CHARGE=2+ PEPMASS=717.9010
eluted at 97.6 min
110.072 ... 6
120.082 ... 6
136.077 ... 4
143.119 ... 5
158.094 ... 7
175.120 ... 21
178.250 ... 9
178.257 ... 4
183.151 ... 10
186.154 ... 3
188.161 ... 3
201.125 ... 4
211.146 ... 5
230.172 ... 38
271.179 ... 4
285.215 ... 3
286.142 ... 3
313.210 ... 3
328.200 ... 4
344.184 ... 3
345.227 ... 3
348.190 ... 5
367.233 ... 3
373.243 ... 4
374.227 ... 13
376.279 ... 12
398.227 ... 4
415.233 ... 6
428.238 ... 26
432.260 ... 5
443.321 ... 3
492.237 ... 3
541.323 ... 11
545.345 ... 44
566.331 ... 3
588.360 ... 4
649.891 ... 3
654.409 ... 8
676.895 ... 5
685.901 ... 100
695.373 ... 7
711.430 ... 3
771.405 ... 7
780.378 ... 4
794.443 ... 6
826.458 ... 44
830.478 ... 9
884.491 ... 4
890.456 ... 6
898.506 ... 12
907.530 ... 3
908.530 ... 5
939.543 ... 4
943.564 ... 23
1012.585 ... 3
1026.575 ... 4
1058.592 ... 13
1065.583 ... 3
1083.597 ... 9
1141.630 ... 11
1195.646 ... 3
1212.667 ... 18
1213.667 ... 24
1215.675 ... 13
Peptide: (tmt)-M(ox)DILGDISGIR
ID confidence: 99%
Competing matches: -
Mass error: +8.6 ppm; Intensity explained: 61%; Bonds covered: 7 of 10; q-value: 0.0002; From protein: GTPase HflX (hflX, B8FWD8); Precursor neutral mass: 1433.787 Da; Residues whose order the peaks leave open: L4-D6, G9-I10
Fragment matches: 685.901 [p-CH4SO^2] | 826.458 [b6-CH4SO] | 545.345 [y5] | 230.172 [tag ion] | 428.238 [b2-CH4SO] | 943.564 [y9] | 175.120 [y1] | 1058.592 [y10] | 541.323 [b3-CH4SO] | 1083.597 [b9-CH4SO] | 830.478 [y8] | 654.409 [b4-CH4SO] | 158.094 [y1-NH3] | 890.456 [b6] | 415.233 [y4-NH3] | 432.260 [y4] | 328.200 [y3-NH3] | 1026.575 [b8-CH4SO] | 939.543 [b7-CH4SO] | 271.179 [y2-NH3] | 711.430 [b5-CH4SO] | 286.142 [int LGD] | 492.237 [b2] | 345.227 [y3]

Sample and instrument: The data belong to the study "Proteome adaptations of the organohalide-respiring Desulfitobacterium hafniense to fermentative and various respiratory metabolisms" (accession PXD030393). The sample was taken from Desulfitobacterium hafniense DCB-2. Conditions of this sample: strain: DCB-2; material: cells; extract: OFF-Gel peptide fraction; fraction: 01. The protease here was trypsin. The instrument in this experiment was Orbitrap Fusion Lumos; ions were fragmented by HCD.